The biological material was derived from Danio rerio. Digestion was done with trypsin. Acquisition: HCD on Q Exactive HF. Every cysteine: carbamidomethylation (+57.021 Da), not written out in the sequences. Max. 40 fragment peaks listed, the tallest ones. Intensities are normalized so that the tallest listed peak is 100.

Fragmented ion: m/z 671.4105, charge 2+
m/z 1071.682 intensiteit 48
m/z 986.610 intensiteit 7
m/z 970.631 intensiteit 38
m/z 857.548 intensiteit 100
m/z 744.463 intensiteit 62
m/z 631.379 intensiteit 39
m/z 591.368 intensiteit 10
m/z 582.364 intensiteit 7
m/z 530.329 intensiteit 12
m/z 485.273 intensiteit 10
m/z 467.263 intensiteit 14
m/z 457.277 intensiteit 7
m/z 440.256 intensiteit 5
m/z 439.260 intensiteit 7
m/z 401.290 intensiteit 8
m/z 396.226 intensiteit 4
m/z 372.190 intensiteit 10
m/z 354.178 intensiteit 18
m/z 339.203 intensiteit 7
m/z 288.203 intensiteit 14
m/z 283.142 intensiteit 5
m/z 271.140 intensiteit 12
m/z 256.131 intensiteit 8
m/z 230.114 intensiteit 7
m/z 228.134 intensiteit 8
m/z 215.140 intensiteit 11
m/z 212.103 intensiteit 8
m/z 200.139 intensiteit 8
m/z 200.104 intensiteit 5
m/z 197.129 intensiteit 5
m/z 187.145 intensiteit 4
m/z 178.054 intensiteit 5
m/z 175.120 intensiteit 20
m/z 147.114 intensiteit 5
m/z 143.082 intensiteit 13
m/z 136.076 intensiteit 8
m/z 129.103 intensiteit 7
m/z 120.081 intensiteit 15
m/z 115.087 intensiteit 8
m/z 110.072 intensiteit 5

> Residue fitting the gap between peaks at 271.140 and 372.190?
With a residue mass of 101.048, threonine (T) matches the gap of 101.050.

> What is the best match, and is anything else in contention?
AAQTLLLTELIR 99%

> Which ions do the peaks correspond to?
mz,ion
115.087,a_2
143.082,b_2
175.120,y_1
187.145,int(TL-CO)
197.129,int(TL-H2O)
200.104,int(AQ)
212.103,int(QT-H2O)
215.140,int(TL)
230.114,int(QT)
271.140,b_3
288.203,y_2
354.178,b_4-H2O
372.190,b_4
401.290,y_3
457.277,a_5
467.263,b_5-H2O
485.273,b_5
530.329,y_4
591.368,y_10-H2O^2+
631.379,y_5
744.463,y_6
857.548,y_7
970.631,y_8
1071.682,y_9

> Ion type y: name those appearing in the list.
y1, y2, y3, y4, y5, y6, y7, y8 and y9.

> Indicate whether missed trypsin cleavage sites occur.
No.

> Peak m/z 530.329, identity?
m/z 530.329 represents y_4, namely the last 4 residues (ELIR), charge 1+.

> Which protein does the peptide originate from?
NADH dehydrogenase [ubiquinone] iron-sulfur protein 8, mitochondrial (ndufs8a, Q6P0T0), residues 55 to 66.